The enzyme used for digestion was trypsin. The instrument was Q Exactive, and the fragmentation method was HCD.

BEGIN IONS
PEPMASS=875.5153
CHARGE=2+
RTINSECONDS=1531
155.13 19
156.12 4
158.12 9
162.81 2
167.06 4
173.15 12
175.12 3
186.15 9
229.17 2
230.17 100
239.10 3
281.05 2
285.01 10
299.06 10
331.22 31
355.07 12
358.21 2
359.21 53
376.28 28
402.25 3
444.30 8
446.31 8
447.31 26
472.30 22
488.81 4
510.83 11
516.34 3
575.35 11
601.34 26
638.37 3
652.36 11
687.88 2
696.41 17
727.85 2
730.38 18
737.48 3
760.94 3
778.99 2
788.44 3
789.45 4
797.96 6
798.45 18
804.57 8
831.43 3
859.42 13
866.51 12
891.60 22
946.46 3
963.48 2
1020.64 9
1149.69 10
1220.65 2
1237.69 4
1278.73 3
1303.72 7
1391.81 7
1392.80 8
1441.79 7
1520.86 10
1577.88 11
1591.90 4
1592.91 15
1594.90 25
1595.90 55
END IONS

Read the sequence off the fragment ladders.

The precursor, m/z 875.5153 with charge state 2+, has neutral mass 1749.016 Da.

y series, C-terminal end first, starting from the mass of water plus a proton (19.018):
y1 376.28: +357.26 = K(+229.16)
y2 447.31: +71.03 = A
y3 804.57: +357.26 = K(+229.16)
y4 891.60: +87.03 = S
y5 1020.64: +129.04 = E
y6 1149.69: +129.05 = E
y7 1278.73: +129.04 = E
y8 1391.81: +113.08 = L/I
The last y ion falls 358.21 short of MH+, which corresponds to a gap consistent with E, after taking off the terminal +229.16

b ions read from the N-terminal end; the starting point is a proton (1.007):
b1 359.21: +358.20 = a gap consistent with E, after taking off the terminal +229.16
b2 472.30: +113.09 = L/I
b3 601.34: +129.04 = E
b4 730.38: +129.04 = E
b5 859.42: +129.04 = E
b6 946.46: +87.04 = S
b7 1303.72: +357.26 = K(+229.16)
Whole peptide (MH+, less water) minus the last b ion: 428.29 = a gap that fits A + K(+229.16) (order open)

The steps fix {358.20}LEEESK(tmt)AK(tmt), where a mass stands for residues that they leave open. Each L may be isoleucine.

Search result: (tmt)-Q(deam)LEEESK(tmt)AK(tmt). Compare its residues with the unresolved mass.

Gap 358.20 -> (tmt)-Q(deam) (358.206)
The peptide's calculated mass is 1749.013 Da.

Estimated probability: 0.99
Identified fragments:
| m/z | ion |
|---|---|
| 230.17 | intact tag |
| 331.22 | a1 |
| 359.21 | b1 |
| 376.28 | y1 |
| 444.30 | a2 |
| 446.31 | y4²⁺ |
| 447.31 | y2 |
| 472.30 | b2 |
| 510.83 | y5²⁺ |
| 516.34 | int(SK(tmt)A) |
| 575.35 | y6²⁺ |
| 601.34 | b3 |
| 652.36 | b7²⁺ |
| 687.88 | b8²⁺ |
| 696.41 | y8²⁺ |
| 730.38 | b4 |
| 804.57 | y3 |
| 831.43 | a5 |
| 859.42 | b5 |
| 866.51 | precursor-H2O²⁺ |
| 891.60 | y4 |
| 946.46 | b6 |
| 1020.64 | y5 |
| 1149.69 | y6 |
| 1278.73 | y7 |
| 1303.72 | b7 |
| 1391.81 | y8 |
| 1392.80 | y8 13C |